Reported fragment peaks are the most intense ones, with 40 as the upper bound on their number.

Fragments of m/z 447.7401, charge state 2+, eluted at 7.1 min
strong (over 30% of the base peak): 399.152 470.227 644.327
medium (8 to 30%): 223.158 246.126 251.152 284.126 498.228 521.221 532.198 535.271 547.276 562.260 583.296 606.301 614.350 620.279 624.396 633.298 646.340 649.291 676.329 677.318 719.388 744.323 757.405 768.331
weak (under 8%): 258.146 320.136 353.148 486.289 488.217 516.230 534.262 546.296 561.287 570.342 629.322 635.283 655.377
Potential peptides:
#1 HLPGEDVK (0.99)
Mods: none | Molecular formula: C39H63N11O13 | Backbone bonds with an ion: 5 of 7 | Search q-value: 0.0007 | From protein: Solute carrier family 12 member 5 (SLC12A5, Q9H2X9) | Residues: 33-40 | Measured neutral mass: 893.466 Da | Stretches of unproven order: G4-E5, V7-K8
Assignments:
  644.327 y6
  399.152 internal PGED
  223.158 a2
  251.152 b2
  547.276 y5
  649.291 b6
  284.126 internal PGE
  757.405 y7
  534.262 b5

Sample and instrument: Sampled organism(s): Homo sapiens. Experimental condition: material: cerebral cortex; clinical group: chronic traumatic encephalopathy; extract: sarkosyl-insoluble fraction. Protease: trypsin. The instrument was timsTOF Pro.